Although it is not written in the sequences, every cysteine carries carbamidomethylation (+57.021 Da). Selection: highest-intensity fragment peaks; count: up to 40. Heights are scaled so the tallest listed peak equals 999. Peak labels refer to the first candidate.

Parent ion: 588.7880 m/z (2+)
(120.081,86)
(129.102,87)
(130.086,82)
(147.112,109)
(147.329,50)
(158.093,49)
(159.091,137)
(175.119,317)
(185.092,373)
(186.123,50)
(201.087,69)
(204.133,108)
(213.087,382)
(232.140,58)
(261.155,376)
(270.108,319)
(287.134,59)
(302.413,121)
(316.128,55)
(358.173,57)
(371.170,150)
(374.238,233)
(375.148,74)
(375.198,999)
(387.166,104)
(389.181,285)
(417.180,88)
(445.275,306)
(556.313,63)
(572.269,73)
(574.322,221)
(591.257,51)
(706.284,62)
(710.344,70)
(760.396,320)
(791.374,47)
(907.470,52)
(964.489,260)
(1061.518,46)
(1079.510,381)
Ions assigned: 120.081 -> immonium F, 129.102 -> y1-H2O, 130.086 -> y1-NH3, 147.112 -> y1, 159.091 -> immonium W, 185.092 -> a2, 186.123 -> y2-H2O, 201.087 -> internal EA, 204.133 -> y2, 213.087 -> b2, 261.155 -> y3, 270.108 -> b3, 316.128 -> internal WE, 374.238 -> y4, 387.166 -> internal WEA, 389.181 -> a4, 417.180 -> b4, 445.275 -> y5, 556.313 -> y6-H2O, 574.322 -> y6, 760.396 -> y7, 907.470 -> y8, 964.489 -> y9, 1079.510 -> y10
Putative peptide: PDGFWEALGGK
Estimated confidence: 0.99
Lower-ranked matches: none
Monoisotopic mass: 1175.5611 Da | Matched intensity: 67% | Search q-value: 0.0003 | Protein match: Gelsolin (GSN, P06396) | Species: Homo sapiens | Neutral mass: 1175.561 Da | Termini: one end was not made by the enzyme | Residues whose order the peaks leave open: none

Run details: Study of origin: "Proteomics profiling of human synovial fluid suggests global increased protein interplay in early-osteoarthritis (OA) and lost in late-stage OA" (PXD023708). The material is from Homo sapiens. The sample: material: synovial fluid; clinical group: knee osteoarthritis. Protein digestion was performed with trypsin. Instrument: Q Exactive HF-X (fragmentation by HCD).